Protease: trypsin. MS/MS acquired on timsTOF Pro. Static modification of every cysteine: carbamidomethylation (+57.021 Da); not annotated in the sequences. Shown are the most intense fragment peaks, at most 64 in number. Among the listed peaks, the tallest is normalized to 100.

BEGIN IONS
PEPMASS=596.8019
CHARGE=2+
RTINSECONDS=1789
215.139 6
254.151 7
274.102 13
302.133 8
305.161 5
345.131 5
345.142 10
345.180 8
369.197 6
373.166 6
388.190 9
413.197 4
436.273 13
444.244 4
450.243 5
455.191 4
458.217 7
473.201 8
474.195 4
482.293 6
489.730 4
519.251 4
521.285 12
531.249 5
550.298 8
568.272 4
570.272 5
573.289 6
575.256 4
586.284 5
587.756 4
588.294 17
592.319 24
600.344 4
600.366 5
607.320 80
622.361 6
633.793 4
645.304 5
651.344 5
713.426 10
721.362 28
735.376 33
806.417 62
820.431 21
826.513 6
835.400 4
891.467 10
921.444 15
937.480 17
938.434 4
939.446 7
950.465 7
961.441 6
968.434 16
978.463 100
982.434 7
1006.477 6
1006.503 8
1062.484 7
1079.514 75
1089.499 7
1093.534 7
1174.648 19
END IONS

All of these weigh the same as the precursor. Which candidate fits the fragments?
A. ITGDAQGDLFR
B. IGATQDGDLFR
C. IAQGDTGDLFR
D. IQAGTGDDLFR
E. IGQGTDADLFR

A = ITGDAQGDLFR. b and y ions with a match: 9 for A, 4 for B, 4 for C, 2 for D and 2 for E.

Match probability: 0.99
Fragment assignments: 215.139 [b2] | 254.151 [b3-H2O] | 274.102 [int. TGD] | 305.161 [y2-NH3] | 345.142 [int. TGDA] | 531.249 [y10-H2O++] | 550.298 [y4] | 568.272 [b6-H2O] | 586.284 [b6] | 588.294 [prec-NH3++] | 607.320 [y5] | 735.376 [y6] | 806.417 [y7] | 921.444 [y8] | 961.441 [y9-NH3] | 978.463 [y9] | 1062.484 [y10-NH3] | 1079.514 [y10]
Further peaks fit a co-eluting peptide: VSDAVEAAFQR/2 at m/z 596.80, with 302.133 [b3] | 450.243 [y3] | 521.285 [y4] | 592.319 [y5] | 721.362 [y6] | 820.431 [y7] | 891.467 [y8] | 1006.503 [y9] | 1093.534 [y10]